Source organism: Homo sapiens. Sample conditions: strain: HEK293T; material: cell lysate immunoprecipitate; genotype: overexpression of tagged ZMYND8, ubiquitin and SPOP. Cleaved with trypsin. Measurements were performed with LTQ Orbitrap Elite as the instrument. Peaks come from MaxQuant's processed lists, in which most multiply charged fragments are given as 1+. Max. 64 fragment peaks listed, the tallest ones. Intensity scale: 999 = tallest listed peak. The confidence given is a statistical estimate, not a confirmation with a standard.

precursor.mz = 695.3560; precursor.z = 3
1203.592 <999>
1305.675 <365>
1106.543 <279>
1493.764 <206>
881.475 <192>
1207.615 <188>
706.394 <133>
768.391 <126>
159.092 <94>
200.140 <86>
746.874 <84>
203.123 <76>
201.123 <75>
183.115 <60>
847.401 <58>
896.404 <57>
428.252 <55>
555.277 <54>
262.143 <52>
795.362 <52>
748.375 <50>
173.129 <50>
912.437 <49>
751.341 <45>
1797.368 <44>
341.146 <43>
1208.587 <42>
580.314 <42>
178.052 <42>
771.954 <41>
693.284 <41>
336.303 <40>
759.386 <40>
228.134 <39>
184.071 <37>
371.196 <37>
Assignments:
262.143  y2 +DK
795.362  y7
896.404  y8 +T
1106.543  y10 +PL
1203.592  y11 +P
428.252  b4
768.391  b7 +PEN
881.475  b8 +L
200.140  internal NL-CO
228.134  internal NL
341.146  internal PEN
Best hit: KDAIPENLPPLTADFAEDK [highly likely]
Modified residues: none | Molecular formula: C93H146N22O32 | Monoisotopic mass: 2083.0474 Da | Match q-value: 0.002 | From protein: Albumin (ALB, P02769) | Residues: 318-336 | Organism: Bos taurus | Observed mass: 2083.046 Da | Specificity: one end was not made by the enzyme